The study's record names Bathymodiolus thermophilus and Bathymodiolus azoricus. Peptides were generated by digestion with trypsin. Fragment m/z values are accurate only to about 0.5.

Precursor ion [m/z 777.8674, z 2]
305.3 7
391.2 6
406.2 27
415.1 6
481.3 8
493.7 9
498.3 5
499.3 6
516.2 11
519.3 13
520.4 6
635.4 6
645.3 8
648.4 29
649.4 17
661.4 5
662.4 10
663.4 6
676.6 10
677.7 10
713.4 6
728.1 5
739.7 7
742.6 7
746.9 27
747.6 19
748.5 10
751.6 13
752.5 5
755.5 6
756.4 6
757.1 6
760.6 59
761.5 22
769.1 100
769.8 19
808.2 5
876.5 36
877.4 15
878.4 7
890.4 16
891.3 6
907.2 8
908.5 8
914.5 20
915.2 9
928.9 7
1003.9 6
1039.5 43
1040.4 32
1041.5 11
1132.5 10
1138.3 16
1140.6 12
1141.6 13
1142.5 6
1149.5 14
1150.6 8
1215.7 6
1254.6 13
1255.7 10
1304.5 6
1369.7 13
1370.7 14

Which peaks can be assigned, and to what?
305.3 y3+, 406.2 y4+, 415.1 b4+, 498.3 b5-H2O+, 499.3 b5-NH3+, 516.2 b5+, 519.3 y5+, 648.4 y6+, 661.4 b6-H2O+, 662.4 b6-NH3+, 742.6 y13++, 747.6 y7+, 748.5 y7+ isotope, 769.1 prec-H2O++, 769.8 prec-NH3++, 808.2 b7+, 876.5 y8+, 877.4 y8+ isotope, 890.4 b8-NH3+, 891.3 b8-NH3+ isotope, 1039.5 y9+, 1040.4 y9+ isotope, 1132.5 b10-NH3+, 1140.6 y10+, 1149.5 b10+, 1150.6 b10+ isotope, 1254.6 y11+, 1255.7 y11+ isotope, 1304.5 b12-NH3+, 1369.7 y12+, 1370.7 y12+ isotope

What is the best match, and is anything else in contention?
ANDNTYEVEITASK (99%)